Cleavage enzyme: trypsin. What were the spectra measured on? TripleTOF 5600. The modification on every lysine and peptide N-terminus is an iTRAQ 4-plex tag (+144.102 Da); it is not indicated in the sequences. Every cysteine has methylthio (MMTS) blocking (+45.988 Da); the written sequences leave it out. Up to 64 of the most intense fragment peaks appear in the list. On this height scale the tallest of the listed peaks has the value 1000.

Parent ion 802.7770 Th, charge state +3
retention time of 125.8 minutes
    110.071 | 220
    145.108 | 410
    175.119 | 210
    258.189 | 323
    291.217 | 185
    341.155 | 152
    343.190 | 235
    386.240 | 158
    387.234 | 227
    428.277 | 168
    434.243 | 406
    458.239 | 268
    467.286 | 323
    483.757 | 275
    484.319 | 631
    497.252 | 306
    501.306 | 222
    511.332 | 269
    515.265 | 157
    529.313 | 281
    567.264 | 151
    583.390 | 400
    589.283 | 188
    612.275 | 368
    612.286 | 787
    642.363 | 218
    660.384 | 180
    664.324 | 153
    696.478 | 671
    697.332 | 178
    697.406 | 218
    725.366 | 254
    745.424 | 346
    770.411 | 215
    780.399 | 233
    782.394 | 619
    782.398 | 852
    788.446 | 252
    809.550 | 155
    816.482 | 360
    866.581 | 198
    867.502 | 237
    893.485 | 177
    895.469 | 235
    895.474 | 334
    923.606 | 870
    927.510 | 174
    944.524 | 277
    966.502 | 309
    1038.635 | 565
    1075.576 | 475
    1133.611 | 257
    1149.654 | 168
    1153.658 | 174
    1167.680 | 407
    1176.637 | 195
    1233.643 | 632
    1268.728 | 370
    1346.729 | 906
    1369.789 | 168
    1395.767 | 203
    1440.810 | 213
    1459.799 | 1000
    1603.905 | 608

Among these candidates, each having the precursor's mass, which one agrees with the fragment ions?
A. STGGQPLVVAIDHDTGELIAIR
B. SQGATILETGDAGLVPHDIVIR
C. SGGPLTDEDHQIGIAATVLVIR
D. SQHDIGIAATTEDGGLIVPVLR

D.

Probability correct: 99%
Annotation: {"110.071": "imm H", "145.108": "whole tag", "175.119": "y_1", "483.757": "b_8++", "484.319": "y_4", "497.252": "b_3", "583.390": "y_5", "612.286": "b_4", "696.478": "y_6", "725.366": "b_5", "782.394": "b_6", "809.550": "y_7", "866.581": "y_8", "895.474": "b_7", "923.606": "y_9", "966.502": "b_8", "1038.635": "y_10", "1149.654": "y_11-H2O", "1167.680": "y_11", "1268.728": "y_12", "1369.789": "y_13", "1440.810": "y_14"}